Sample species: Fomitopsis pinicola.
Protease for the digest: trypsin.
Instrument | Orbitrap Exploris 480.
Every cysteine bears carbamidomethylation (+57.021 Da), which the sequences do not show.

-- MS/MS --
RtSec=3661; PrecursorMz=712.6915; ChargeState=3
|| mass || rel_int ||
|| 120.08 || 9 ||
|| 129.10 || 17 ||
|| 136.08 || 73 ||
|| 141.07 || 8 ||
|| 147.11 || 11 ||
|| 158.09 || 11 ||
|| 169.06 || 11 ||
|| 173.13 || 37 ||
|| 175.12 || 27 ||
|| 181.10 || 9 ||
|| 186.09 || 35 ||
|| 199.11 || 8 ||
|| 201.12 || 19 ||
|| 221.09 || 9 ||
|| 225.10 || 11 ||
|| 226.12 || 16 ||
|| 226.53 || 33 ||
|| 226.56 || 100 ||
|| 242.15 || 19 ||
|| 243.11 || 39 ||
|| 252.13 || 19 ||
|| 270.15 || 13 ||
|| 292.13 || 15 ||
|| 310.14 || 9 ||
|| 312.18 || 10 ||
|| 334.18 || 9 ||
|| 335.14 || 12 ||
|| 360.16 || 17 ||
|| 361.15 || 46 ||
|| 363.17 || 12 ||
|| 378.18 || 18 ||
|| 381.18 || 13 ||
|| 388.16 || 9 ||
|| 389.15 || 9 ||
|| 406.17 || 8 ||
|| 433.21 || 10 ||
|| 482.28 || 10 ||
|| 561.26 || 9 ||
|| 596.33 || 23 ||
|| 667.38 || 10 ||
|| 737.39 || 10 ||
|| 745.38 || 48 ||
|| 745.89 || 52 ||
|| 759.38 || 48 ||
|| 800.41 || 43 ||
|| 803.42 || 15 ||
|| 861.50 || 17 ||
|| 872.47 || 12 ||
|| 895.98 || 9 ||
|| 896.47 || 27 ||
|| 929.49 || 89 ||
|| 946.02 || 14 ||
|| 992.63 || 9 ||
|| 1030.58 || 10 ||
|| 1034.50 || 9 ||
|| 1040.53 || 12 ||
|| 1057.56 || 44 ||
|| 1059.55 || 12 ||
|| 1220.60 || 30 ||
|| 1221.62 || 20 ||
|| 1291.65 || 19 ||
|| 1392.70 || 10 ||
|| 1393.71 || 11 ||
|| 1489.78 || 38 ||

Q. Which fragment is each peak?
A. 175.12: y1; 312.18: y2; 482.28: y4; 596.33: y5; 759.38: y6; 872.47: y7; 929.49: y8; 1057.56: y9; 1220.60: y10; 1291.65: y11; 1392.70: y12; 745.38: y13^2+; 186.09: b2; 243.11: b3; 406.17: b4; 1040.53: y9-17; 800.41: y14-18^2+; 169.06: b2-17; 225.10: b3-18; 388.16: b4-18; 389.15: b4-17; 158.09: a2; 378.18: a4; 181.10: internal PT-18; 199.11: internal PT; 221.09: internal GY; 226.12: internal QP; 242.15: internal IQ; 252.13: internal PTA-18; 270.15: internal PTA; 334.18: internal GYI; 335.14: internal NGY; 363.17: internal AYQ; 561.26: internal PTAYQ; 136.08: imm(Y); 745.89: y13^2+ 13C; 1393.71: y12 13C

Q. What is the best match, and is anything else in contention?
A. ANGYIQPTAYQGIYNAVHR
Match confidence: 99%